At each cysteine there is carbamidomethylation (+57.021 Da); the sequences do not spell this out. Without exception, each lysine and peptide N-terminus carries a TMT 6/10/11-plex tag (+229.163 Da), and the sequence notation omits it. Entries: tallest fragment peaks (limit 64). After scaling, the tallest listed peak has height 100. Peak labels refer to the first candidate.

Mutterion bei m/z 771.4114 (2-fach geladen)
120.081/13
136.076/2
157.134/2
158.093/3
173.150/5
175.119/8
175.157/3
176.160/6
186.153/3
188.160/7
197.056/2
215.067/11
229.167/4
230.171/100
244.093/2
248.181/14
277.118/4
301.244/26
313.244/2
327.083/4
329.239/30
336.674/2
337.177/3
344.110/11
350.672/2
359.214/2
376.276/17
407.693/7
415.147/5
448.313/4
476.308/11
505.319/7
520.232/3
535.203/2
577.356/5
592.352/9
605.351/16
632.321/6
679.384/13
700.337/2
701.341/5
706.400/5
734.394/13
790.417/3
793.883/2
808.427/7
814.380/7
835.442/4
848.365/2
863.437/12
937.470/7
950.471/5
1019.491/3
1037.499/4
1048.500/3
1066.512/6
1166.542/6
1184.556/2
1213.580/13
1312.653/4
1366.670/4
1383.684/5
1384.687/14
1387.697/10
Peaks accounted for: 120.08 -> imm(F), 230.17 -> cleaved tag, 277.12 -> internal-FE, 301.24 -> a1, 329.24 -> b1, 376.28 -> y1, 448.31 -> a2, 476.31 -> b2, 505.32 -> y2, 535.20 -> internal-FEEE, 577.36 -> a3, 592.35 -> y3, 605.35 -> b3, 679.38 -> y4, 706.40 -> a4, 734.39 -> b4, 790.42 -> y5-H2O, 808.43 -> y5, 835.44 -> a5, 863.44 -> b5, 937.47 -> y6, 950.47 -> b6, 1019.49 -> b7-H2O, 1037.50 -> b7, 1048.50 -> y7-H2O, 1066.51 -> y7, 1166.54 -> b8, 1213.58 -> y8
Candidate sequences:
#1 VFEEESSEK 99%
Modifications: only the fixed ones | Formula: C62[13C]8H110N12[15N]2O24 | Precursor error: +3.6 ppm | Share of listed intensity explained: 66% | Cleavages seen: 8 of 8 | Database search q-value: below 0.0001 | Source protein: Versican core protein (Vcan, Q62059) | Residues: 1212-1220 | Taxon: Mus musculus | Order taken from the database: none

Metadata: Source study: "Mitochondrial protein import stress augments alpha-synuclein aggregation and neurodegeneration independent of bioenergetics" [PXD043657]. Organism: Mus musculus. Sample conditions: material: spinal cord, Triton X-100 insoluble fraction; extract: 0.5% Triton X-100 insoluble fraction. The digesting enzyme was trypsin. Acquisition was done on Orbitrap Fusion Lumos.